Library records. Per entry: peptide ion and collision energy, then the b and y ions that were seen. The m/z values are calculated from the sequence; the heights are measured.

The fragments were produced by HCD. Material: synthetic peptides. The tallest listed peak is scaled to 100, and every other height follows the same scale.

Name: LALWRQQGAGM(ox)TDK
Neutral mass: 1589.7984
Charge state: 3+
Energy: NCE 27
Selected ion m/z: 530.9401
#mass/charge,RelativeIntensity %,Ion
703.846,100,y12^2+
647.304,61,y11^2+
739.364,50,y13^2+
185.128,38,b2
554.264,16,y10^2+
147.113,5,y1
567.244,5,y5
298.213,4,b3
638.281,4,y6
262.140,2,y2
363.187,2,y3
541.299,2,b10^2+

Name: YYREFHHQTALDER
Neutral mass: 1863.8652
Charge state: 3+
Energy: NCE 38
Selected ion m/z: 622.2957
#mass/charge,RelativeIntensity %,Ion
304.162,100,y2
896.405,57,b6
704.357,32,y6
175.119,28,y1
832.416,22,y7
759.346,10,b5
603.310,9,y5
485.241,8,y8^2+
517.236,8,b7^2+
581.265,8,b8^2+
1033.464,8,b7
419.188,6,y3
483.235,6,b3
612.278,6,b4
969.475,5,y8
448.706,4,b6^2+
532.273,4,y4
667.307,4,b10^2+
781.363,4,b12^2+
631.789,2,b9^2+

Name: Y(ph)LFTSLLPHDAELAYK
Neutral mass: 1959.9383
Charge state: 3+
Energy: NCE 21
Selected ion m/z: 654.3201
#mass/charge,RelativeIntensity %,Ion
802.920,100,y14^2+
729.385,69,y13^2+
678.862,40,y12^2+
578.803,26,y10^2+
357.121,25,b2
522.261,23,y9^2+
635.346,11,y11^2+
504.189,10,b3
1043.516,8,y9
605.237,7,b4
859.462,5,y15^2+
805.353,4,b6
918.437,4,b7
473.735,3,y8^2+

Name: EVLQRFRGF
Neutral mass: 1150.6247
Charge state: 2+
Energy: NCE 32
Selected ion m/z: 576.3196
#mass/charge,RelativeIntensity %,Ion
511.798,100,y8^2+
229.118,57,b2
465.269,51,b7^2+
166.086,45,y1
493.780,37,b8^2+
526.277,31,y4
223.108,21,y2
462.264,18,y7^2+
342.202,13,b3
379.209,13,y3
810.437,9,y6

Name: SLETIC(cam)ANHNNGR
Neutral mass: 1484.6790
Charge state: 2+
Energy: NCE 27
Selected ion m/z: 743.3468
#mass/charge,RelativeIntensity %,Ion
942.396,100,y8
643.289,62,y11^2+
711.328,62,y6
201.123,38,b2
578.767,38,y10^2+
782.365,38,y7
1026.467,38,b9
330.166,25,b3
431.214,25,b4
460.226,25,y4
597.285,25,y5
1055.480,25,y9
1156.528,25,y10
1285.570,25,y11
528.244,12,y9^2+

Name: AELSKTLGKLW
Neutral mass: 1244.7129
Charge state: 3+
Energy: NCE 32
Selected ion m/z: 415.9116
#mass/charge,RelativeIntensity %,Ion
201.087,100,b2
205.097,99,y1
503.298,72,y4
318.181,63,y2
717.429,58,y6
616.382,42,y5
466.782,29,y8^2+
423.266,24,y7^2+
523.324,23,y9^2+
446.276,17,y3
845.524,16,y7
932.556,16,y8
587.845,9,y10^2+
630.346,9,b6
314.171,3,b3

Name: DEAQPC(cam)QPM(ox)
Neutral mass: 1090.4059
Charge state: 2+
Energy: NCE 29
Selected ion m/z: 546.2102
#mass/charge,RelativeIntensity %,Ion
648.248,100,y5
263.106,54,y2
245.077,36,b2
444.173,28,b4
316.114,26,b3
829.315,11,b7
166.053,6,y1
391.165,4,y3
776.307,4,y6
551.195,2,y4
701.256,2,b6
847.344,2,y7

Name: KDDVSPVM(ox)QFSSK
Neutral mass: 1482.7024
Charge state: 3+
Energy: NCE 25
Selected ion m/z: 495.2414
#mass/charge,RelativeIntensity %,Ion
743.339,100,y6
545.257,65,b5
470.234,46,y8^2+
741.378,32,b7
596.304,31,y5
321.658,25,b6^2+
468.245,19,y4
372.173,15,y6^2+
642.309,14,b6
321.177,11,y3
458.225,11,b4
444.710,9,b8^2+
842.408,7,y7
939.460,7,y8
513.750,6,y9^2+
371.193,5,b7^2+
147.113,4,y1
234.145,4,y2
298.656,4,y5^2+
888.413,3,b8
244.129,2,b2
273.132,2,b5^2+
359.156,2,b3
582.274,2,b10^2+
1016.472,2,b9
508.740,1,b9^2+

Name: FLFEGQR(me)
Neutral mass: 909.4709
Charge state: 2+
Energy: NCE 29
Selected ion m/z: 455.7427
#mass/charge,RelativeIntensity %,Ion
650.326,100,y5
503.257,24,y4
374.215,22,y3
261.160,18,b2
763.410,12,y6
189.135,5,y1
325.666,3,y5^2+